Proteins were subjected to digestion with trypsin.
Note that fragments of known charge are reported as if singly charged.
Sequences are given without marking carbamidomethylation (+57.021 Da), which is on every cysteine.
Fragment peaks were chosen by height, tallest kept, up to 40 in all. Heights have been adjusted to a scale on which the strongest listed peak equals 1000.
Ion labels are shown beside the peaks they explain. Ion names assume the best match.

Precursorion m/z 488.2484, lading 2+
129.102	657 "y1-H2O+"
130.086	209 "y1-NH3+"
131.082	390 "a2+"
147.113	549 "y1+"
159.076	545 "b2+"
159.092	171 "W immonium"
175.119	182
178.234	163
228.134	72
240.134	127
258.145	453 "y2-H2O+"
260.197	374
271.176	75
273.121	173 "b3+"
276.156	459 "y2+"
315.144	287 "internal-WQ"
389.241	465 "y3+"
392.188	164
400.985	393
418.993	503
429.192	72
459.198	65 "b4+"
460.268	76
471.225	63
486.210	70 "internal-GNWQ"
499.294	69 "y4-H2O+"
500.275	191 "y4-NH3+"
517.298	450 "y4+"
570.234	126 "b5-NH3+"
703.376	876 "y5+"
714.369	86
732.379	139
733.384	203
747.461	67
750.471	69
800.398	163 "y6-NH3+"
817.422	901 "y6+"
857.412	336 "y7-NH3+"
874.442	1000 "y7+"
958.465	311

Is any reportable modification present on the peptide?
No, none.

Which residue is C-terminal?
The residue is lysine (K).

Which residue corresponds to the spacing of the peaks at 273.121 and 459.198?
Taking the difference yields 186.077, in agreement with tryptophan (W), residue mass 186.079.

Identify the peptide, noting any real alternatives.
TGNWQIEK (secure)